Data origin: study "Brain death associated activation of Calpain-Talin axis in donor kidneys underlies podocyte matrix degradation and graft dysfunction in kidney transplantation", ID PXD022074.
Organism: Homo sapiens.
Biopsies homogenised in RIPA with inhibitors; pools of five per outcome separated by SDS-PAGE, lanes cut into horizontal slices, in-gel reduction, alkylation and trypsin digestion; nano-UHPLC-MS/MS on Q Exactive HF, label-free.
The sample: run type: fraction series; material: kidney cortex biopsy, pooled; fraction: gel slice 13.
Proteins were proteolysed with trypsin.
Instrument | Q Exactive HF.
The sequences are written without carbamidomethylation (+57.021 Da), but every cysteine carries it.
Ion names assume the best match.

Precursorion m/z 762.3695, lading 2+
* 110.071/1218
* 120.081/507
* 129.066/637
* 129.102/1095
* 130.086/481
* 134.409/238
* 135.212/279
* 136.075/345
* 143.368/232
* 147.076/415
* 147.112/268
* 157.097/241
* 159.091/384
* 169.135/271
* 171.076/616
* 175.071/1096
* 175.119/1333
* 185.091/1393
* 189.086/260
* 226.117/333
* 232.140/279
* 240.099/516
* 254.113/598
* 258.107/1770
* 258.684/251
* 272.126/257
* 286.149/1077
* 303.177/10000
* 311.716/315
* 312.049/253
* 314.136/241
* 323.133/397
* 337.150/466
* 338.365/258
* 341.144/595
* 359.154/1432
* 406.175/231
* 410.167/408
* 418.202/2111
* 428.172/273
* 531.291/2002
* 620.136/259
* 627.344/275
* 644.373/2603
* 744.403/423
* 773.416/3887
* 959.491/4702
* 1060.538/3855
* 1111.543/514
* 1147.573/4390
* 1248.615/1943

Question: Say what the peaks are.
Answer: [(175.119, "y1"), (303.177, "y2"), (418.202, "y3"), (531.291, "y4"), (644.373, "y5"), (773.416, "y6"), (959.491, "y7"), (1060.538, "y8"), (1147.573, "y9"), (1248.615, "y10"), (175.071, "b2"), (286.149, "y2-NH3"), (627.344, "y5-NH3"), (258.107, "b3-H2O"), (359.154, "b4-H2O"), (147.076, "a2"), (171.076, "int(ST-H2O)"), (189.086, "int(ST)"), (159.091, "imm. W")]

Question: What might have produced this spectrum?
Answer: SSTTSTWELLDQR (0.99)

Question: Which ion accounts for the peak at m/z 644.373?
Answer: Peak at m/z 644.373, assigned y5: the last 5 residues (LLDQR), charge 1+.

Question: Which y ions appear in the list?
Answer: y1, y2, y3, y4, y5, y6, y7, y8, y9 and y10.